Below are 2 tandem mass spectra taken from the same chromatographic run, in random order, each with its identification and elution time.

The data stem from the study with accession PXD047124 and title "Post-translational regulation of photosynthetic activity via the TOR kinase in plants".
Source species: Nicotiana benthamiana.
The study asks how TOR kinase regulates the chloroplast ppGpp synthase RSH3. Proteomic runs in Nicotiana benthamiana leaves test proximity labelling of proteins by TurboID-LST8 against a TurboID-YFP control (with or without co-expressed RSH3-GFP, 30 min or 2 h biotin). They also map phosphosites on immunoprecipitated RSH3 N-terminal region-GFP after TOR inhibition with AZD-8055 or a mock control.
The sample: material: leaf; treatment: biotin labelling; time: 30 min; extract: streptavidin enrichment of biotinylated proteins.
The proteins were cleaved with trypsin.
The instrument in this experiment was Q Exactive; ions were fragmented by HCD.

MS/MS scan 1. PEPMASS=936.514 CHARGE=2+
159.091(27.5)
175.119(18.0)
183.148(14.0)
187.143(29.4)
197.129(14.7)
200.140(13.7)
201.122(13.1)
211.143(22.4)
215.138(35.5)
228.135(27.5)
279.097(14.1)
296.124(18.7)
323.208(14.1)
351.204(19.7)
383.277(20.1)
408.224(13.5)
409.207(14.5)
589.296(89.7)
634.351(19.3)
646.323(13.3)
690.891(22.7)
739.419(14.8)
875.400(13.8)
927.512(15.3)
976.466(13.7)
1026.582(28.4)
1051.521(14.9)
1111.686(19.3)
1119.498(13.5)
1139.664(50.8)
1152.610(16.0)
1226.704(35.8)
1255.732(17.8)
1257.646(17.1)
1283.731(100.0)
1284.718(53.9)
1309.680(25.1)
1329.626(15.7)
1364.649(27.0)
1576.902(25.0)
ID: ILRPGGFWVLSGPPVNY - 99%
Fragment annotation: b12 at 1283.731, y5 at 589.296, b10 at 1139.664, b11 at 1226.704, b9 at 1026.582, immonium W at 159.091, b15 at 1576.902, b13++ at 690.891, b3 at 383.277, internal GPPV at 351.204, y2 at 296.124, a12 at 1255.732, b8 at 927.512, b14++ at 739.419, internal PV at 197.129, y2-NH3 at 279.097, internal PPVN at 408.224, y6 at 646.323, internal LS at 201.122
Eluted at 49.2 min

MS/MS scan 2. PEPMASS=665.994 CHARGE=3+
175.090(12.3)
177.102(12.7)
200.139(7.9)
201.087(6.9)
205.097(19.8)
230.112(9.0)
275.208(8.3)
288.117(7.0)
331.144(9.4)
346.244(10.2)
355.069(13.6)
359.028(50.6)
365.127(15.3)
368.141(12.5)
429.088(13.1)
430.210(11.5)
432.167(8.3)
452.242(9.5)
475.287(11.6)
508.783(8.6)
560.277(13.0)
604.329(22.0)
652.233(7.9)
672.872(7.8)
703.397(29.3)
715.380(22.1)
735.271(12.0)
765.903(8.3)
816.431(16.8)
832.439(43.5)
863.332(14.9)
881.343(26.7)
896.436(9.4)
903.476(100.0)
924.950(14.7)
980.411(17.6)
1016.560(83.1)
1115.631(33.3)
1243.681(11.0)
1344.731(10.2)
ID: FGC(cam)TDATQVLAEVEEAKK - 99%
Fragment annotation: y8 at 903.476, y9 at 1016.560, y7 at 832.439, y10 at 1115.631, y6 at 703.397, b8 at 881.343, y5 at 604.329, b2 at 205.097, b9 at 980.411, y15++ at 816.431, b3 at 365.127, b8-H2O at 863.332, y17++ at 924.950, a2 at 177.102, b7-H2O at 735.271, y4 at 475.287, y11 at 1243.681, y3 at 346.244, y12 at 1344.731, y8++ at 452.242, y16++ at 896.436, internal TQ at 230.112, y9++ at 508.783, y2 at 275.208, y14++ at 765.903, b6 at 652.233, internal AK at 200.139, y12++ at 672.872, internal TDA at 288.117, internal AE at 201.087
Eluted at 34.0 min